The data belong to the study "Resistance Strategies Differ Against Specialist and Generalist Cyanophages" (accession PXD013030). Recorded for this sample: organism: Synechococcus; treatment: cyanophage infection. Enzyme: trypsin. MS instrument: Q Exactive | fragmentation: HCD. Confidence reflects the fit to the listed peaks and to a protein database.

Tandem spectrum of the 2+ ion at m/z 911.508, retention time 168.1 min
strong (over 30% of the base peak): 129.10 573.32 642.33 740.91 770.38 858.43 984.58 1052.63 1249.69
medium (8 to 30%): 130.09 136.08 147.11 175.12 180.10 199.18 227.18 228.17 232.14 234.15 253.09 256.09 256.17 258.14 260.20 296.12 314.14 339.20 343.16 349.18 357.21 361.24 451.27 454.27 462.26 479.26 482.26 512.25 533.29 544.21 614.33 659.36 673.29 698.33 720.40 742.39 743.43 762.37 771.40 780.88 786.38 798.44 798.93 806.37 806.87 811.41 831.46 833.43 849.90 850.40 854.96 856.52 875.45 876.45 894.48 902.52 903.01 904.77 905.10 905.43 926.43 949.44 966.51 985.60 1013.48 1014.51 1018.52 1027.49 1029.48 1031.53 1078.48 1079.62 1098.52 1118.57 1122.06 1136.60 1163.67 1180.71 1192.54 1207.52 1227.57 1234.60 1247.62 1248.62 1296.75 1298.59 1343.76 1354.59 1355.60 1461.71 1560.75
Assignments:
- 129.10: y1-H2O
- 130.09: y1-NH3
- 136.08: Imm-Y
- 147.11: y1
- 199.18: a2
- 227.18: b2
- 253.09: int DH
- 260.20: y2
- 296.12: int PDT-H2O
- 314.14: int PDT
- 361.24: y3
- 451.27: a4
- 479.26: b4
- 544.21: int DHYQ
- 573.32: y5
- 614.33: a5
- 642.33: b5
- 740.91: y13 2+
- 743.43: y7
- 770.38: b6
- 854.96: y15 2+
- 856.52: y8
- 966.51: b8
- 1052.63: y10
- 1136.60: b10
- 1163.67: y11-NH3
- 1249.69: b11
- 1343.76: y12
Leading candidate: ILDHYQPVLGLPDTLK
Certainty: 99%
Runners-up: none
Formula: C85H136N20O24
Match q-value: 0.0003
Precursor neutral mass: 1821.001 Da
Stretches of unproven order: P7-V8, P12-D13